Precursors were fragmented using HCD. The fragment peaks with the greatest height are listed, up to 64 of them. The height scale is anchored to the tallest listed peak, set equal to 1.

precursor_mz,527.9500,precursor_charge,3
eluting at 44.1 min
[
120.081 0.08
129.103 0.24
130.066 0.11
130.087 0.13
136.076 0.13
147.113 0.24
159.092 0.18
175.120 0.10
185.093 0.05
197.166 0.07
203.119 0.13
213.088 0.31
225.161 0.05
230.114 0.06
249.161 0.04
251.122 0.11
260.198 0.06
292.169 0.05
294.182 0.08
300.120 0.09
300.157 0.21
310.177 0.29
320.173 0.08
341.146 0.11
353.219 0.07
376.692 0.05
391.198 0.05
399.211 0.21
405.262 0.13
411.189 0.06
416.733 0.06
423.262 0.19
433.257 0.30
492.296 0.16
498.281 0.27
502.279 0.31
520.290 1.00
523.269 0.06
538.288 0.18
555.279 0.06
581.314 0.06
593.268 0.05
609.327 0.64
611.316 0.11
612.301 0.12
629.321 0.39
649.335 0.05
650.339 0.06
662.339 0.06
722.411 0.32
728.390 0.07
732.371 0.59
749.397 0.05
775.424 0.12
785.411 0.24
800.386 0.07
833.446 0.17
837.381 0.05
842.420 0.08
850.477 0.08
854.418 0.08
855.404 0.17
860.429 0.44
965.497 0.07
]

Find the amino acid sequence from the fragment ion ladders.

The precursor's neutral mass is 1580.828 Da, given m/z 527.9500 and charge 3+.

y series (read from the C-terminus; start 19.018, water plus a proton):
y1 147.113: +128.095 = K
y2 310.177: +163.064 = Y
y3 423.262: +113.085 = L/I
y4 538.288: +115.026 = D
y5 609.327: +71.039 = A
y6 722.411: +113.084 = L/I
y7 850.477: +128.066 = Q
y8 965.497: +115.020 = D
What remains between the final y ion and the whole peptide (MH+)? 616.34 = residues not identified by this step

b ladder, starting at 1.007 for a proton, read from the N-terminus:
b2 320.173: +319.166 = a gap that fits R + Y (order open)
b3 433.257: +113.084 = L/I
b4 520.290: +87.033 = S
b6 732.371: +212.081 = a gap that fits D + P (order open)
b7 860.429: +128.058 = Q

From b 520.290, y 965.497 and the neutral mass: 97.06 = P

These steps get as far as <gap 319.166>LSPDQLADLYK, leaving the gaps open. I and L are not distinguished.

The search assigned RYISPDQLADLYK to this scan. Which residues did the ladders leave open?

Gap 319.166 -> RY (319.164)
Calculated mass 1580.820 Da; observed 1580.828 Da.

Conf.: high, 99%
Peak labels: 147.113: y1 | 310.177: y2 | 423.262: y3 | 538.288: y4 | 609.327: y5 | 722.411: y6 | 850.477: y7 | 965.497: y8 | 320.173: b2 | 433.257: b3 | 520.290: b4 | 732.371: b6 | 860.429: b7 | 129.103: y1-H2O | 130.087: y1-NH3 | 292.169: y2-H2O | 833.446: y7-NH3 | 416.733: y7-H2O++ | 523.269: y9-NH3++ | 502.279: b4-H2O | 842.420: b7-H2O | 405.262: a3 | 492.296: a4 | 185.093: internal SP | 213.088: internal PD | 300.120: internal SPD | 300.157: internal LAD | 341.146: internal PDQ | 136.076: immonium Y